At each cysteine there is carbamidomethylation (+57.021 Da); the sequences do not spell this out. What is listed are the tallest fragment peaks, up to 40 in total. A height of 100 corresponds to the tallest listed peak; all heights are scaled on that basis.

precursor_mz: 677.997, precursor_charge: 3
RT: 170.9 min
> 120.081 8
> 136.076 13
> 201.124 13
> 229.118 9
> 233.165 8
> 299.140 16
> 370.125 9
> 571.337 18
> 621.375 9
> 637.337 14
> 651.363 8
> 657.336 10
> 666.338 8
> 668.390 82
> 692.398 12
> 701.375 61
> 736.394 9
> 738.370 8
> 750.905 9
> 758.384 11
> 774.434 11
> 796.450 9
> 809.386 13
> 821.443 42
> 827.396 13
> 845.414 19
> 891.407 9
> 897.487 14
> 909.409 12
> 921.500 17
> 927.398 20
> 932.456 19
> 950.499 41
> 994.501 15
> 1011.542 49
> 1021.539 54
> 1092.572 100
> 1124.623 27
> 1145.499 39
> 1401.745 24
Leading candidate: YYEWEHLNTQPPIWR
How sure: highly likely, 90%
Close rivals: none found
PTMs: none | Formula: C97H130N24O25 | Theoretical neutral mass: 2030.9639 Da | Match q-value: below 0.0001 | Residues whose order the peaks leave open: Y1-H6, N8-T9, P12-R15
Ion assignments: 136.08 = Imm-Y | 299.14 = a2 | 571.34 = y4 | 651.36 = y5-NH3 | 668.39 = y5 | 796.45 = y6 | 827.40 = b13-H2O++ | 1011.54 = y8 | 1124.62 = y9
Further peaks fit a co-eluting peptide: IFAAEEAYAVLR (2+, m/z 676.87): 621.38 = y5 | 950.50 = y8 | 1021.54 = y9 | 1092.57 = y10

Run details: The study covers Homo sapiens and Toxoplasma gondii RH. Experimental condition: strain: RH AP2XII-1 mAID / AP2XI-2 mAID; material: infected human foreskin fibroblast cells; genotype: AP2XII-1 and AP2XI-2 conditional double knockdown (auxin-inducible degron); treatment: indole-3-acetic acid (AP2 depletion); time: 48 h; medium: DMEM with 10% fetal bovine serum. Peptides were produced with trypsin as the protease. Data were collected on Q Exactive HF.